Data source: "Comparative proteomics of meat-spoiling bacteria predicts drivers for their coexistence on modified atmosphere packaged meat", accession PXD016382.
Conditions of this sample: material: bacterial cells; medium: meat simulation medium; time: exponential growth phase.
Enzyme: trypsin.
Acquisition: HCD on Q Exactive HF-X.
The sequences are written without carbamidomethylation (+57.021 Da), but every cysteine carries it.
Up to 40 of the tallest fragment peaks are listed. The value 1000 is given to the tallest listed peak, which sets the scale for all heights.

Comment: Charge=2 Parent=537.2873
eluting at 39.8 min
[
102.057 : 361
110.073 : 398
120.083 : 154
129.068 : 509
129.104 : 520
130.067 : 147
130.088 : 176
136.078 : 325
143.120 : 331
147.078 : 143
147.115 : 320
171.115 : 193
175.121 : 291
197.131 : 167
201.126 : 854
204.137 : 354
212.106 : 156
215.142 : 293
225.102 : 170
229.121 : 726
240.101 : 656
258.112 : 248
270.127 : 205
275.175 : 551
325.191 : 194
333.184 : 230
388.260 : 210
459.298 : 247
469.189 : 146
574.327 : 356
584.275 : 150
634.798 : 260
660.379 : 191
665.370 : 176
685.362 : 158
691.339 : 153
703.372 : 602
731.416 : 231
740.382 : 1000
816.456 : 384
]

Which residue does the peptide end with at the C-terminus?
Lysine, K.

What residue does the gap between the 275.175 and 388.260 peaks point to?
It works out to 113.085, which fits leucine or isoleucine (L/I) (residue mass 113.084).

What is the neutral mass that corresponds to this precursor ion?
Result 1072.560 Da; calc: (m/z − 1.00728) × 2.

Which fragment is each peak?
102.057 (a1), 129.104 (y1-H2O), 130.088 (y1-NH3), 147.115 (y1), 204.137 (y2), 240.101 (b2-H2O), 258.112 (b2), 275.175 (y3), 388.260 (y4), 459.298 (y5), 574.327 (y6), 685.362 (y7-H2O), 703.372 (y7), 816.456 (y8)

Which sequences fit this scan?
{"EQIEDALAGK": 0.99}

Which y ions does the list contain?
y1, y2, y3, y4, y5, y6, y7 and y8.

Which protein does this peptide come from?
6-phospho-beta-glucosidase (RAK27_12910, A0AAW9K7Z4, Carnobacterium maltaromaticum), residues 58 to 67.

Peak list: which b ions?
b2.

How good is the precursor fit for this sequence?
Since the calculated m/z is 537.2773, the error works out to +18.6 ppm.